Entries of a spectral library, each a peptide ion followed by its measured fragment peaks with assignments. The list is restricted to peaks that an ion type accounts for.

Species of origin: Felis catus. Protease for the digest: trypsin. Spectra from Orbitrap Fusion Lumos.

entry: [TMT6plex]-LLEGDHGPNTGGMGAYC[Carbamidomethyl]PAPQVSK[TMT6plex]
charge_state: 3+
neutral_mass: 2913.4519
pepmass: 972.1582
m/z 787.487 (I=9999) y5
m/z 783.380 (I=6347) b14++
m/z 955.576 (I=6093) y7
m/z 463.307 (I=5234) y2
m/z 689.351 (I=4206) b12++
m/z 757.428 (I=4004) b5
m/z 818.901 (I=3296) b15++
m/z 376.274 (I=2539) y1
m/z 951.508 (I=2458) b7
m/z 230.170 (I=2406) cleaved tag
m/z 562.373 (I=2069) y3
m/z 690.436 (I=1846) y4
m/z 754.868 (I=1737) b13++
m/z 476.258 (I=1568) b7++
m/z 110.071 (I=812) imm. H
Estimated probability: 99%

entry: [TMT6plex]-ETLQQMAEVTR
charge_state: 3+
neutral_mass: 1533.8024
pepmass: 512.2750
m/z 575.313 (I=9999) y5
m/z 573.343 (I=8817) b3
m/z 460.259 (I=7363) b2
m/z 706.353 (I=5995) y6
m/z 701.401 (I=5263) b4
m/z 230.169 (I=4973) cleaved tag
m/z 834.410 (I=4082) y7
m/z 504.276 (I=3503) y4
m/z 829.458 (I=3425) b5
m/z 101.070 (I=2717) imm. Q
m/z 375.234 (I=2296) y3
m/z 175.118 (I=2282) y1
m/z 817.383 (I=1860) y7-NH3
m/z 104.052 (I=1651) imm. M
m/z 359.211 (I=1617) b1
m/z 812.433 (I=1249) b5-NH3
m/z 408.704 (I=1069) y7-H2O++
m/z 276.165 (I=975) y2
m/z 442.248 (I=967) b2-H2O
m/z 545.348 (I=922) a3
m/z 259.139 (I=911) y2-NH3
m/z 432.265 (I=804) a2
m/z 801.461 (I=784) a5
m/z 102.055 (I=762) imm. E
m/z 201.086 (I=750) internal AE
m/z 472.733 (I=666) y8-H2O++
m/z 673.405 (I=661) a4
Estimated probability: 99%

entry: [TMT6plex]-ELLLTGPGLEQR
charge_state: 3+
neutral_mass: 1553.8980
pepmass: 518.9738
m/z 585.381 (I=9999) b3
m/z 472.297 (I=6084) b2
m/z 602.326 (I=5113) y5
m/z 699.378 (I=4308) y6
m/z 230.170 (I=4063) cleaved tag
m/z 698.464 (I=3645) b4
m/z 350.193 (I=2984) y6++
m/z 756.402 (I=2361) y7
m/z 359.214 (I=2175) b1
m/z 857.444 (I=2118) y8
m/z 545.303 (I=1416) y4
m/z 303.176 (I=1387) y2
m/z 378.702 (I=1055) y7++
m/z 838.529 (I=1046) b6-H2O
m/z 512.964 (I=1042) precursor-H2O+++
m/z 444.303 (I=1022) a2
m/z 331.218 (I=862) a1
m/z 102.055 (I=725) imm. E
Estimated probability: 99%

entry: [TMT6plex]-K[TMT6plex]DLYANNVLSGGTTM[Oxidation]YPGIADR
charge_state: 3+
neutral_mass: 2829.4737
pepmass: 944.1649
m/z 639.367 (I=9999) b7++
m/z 582.345 (I=5205) b6++
m/z 688.901 (I=3103) b8++
m/z 1277.611 (I=2673) y13-CH4SO
m/z 351.731 (I=2138) b2++
m/z 628.342 (I=1935) y6
m/z 525.325 (I=1550) b5++
m/z 1390.693 (I=1477) y14-CH4SO
m/z 791.405 (I=1439) y7
m/z 408.274 (I=1282) b3++
m/z 230.170 (I=1158) cleaved tag
m/z 489.804 (I=1084) b4++
m/z 1190.578 (I=1069) y12-CH4SO
m/z 745.443 (I=954) b9++
m/z 175.118 (I=742) y1
m/z 1341.620 (I=677) y13
m/z 702.456 (I=619) b2
m/z 978.603 (I=569) b4
m/z 788.961 (I=565) b10++
m/z 680.385 (I=559) b8-NH3++
m/z 630.855 (I=461) b7-NH3++
Estimated probability: 99%